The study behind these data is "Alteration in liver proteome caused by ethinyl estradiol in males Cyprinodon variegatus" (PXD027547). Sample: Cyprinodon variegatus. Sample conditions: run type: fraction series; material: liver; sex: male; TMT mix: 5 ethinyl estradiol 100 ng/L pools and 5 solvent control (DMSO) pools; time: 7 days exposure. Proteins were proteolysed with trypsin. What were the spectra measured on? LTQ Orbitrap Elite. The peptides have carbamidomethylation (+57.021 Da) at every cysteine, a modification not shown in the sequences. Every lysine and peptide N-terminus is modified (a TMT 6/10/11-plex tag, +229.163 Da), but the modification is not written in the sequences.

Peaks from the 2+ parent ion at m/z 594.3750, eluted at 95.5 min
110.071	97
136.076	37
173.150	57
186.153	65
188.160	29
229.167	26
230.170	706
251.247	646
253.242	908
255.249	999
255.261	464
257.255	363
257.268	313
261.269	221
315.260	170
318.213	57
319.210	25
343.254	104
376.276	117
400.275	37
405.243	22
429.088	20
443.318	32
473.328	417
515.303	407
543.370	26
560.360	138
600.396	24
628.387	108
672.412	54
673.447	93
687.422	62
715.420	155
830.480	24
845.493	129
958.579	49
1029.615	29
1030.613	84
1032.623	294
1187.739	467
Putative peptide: IGDLSPK [90%]; else LGDISPK [5%]
Precursor error: +2.3 ppm
Explained intensity: 39%
Cleavages seen: 6 of 6
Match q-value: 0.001
Precursor neutral mass: 1186.735 Da
Ions assigned for the leading candidate:
110.071	97 n/a
136.076	37 n/a
173.150	57 n/a
186.153	65 n/a
188.160	29 n/a
229.167	26 n/a
230.170	706 cleaved tag
251.247	646 n/a
253.242	908 n/a
255.249	999 n/a
255.261	464 n/a
257.255	363 n/a
257.268	313 n/a
261.269	221 n/a
315.260	170 a1
318.213	57 n/a
319.210	25 n/a
343.254	104 b1
376.276	117 y1
400.275	37 b2
405.243	22 n/a
429.088	20 n/a
443.318	32 n/a
473.328	417 y2
515.303	407 b3
543.370	26 n/a
560.360	138 y3
600.396	24 a4
628.387	108 b4
672.412	54 n/a
673.447	93 y4
687.422	62 a5
715.420	155 b5
830.480	24 n/a
845.493	129 y6
958.579	49 n/a
1029.615	29 n/a
1030.613	84 n/a
1032.623	294 n/a
1187.739	467 parent